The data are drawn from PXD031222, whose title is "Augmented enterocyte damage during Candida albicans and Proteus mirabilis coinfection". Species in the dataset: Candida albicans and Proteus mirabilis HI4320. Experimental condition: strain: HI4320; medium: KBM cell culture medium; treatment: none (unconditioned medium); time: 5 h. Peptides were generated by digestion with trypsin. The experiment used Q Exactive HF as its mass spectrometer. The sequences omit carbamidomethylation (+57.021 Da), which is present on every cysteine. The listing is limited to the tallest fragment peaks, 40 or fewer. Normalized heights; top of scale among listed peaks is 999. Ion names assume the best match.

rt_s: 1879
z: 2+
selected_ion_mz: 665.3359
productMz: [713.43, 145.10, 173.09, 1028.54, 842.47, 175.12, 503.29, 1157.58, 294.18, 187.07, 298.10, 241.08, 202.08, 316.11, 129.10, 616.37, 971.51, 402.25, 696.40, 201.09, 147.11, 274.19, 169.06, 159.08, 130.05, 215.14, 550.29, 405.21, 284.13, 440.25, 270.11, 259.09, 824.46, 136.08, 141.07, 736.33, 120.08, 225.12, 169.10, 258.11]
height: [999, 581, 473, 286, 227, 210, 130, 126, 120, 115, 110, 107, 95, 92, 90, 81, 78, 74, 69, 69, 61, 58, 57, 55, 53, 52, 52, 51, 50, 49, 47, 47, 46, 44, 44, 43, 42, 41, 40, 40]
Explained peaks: 175.12 -> y1 +R, 274.19 -> y2 +V, 402.25 -> y3 +Q, 503.29 -> y4 +T, 616.37 -> y5 +L, 713.43 -> y6 +P, 842.47 -> y7 +E, 971.51 -> y8 +E, 1028.54 -> y9 +G, 1157.58 -> y10 +E, 173.09 -> b2 +TA, 696.40 -> y6-NH3, 824.46 -> y7-H2O, 284.13 -> b3-H2O, 145.10 -> a2, 159.08 -> int(EG-CO), 169.06 -> int(EG-H2O), 187.07 -> int(EG), 201.09 -> int(AE), 215.14 -> int(LT), 241.08 -> int(EE-H2O), 258.11 -> int(AEG), 259.09 -> int(EE), 298.10 -> int(EGE-H2O), 316.11 -> int(EGE), 440.25 -> int(PLTQ)
Assignment: TAEGEEPLTQVR (0.99)
Modified residues: none; Calculated mass: 1328.6572 Da; Error: +0.0 ppm; Matched intensity: 84%; Bond coverage: 10 of 11; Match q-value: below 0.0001; Source protein: Bifunctional aspartokinase/homoserine dehydrogenase (thrA, B1VJ39); Residues: 54-65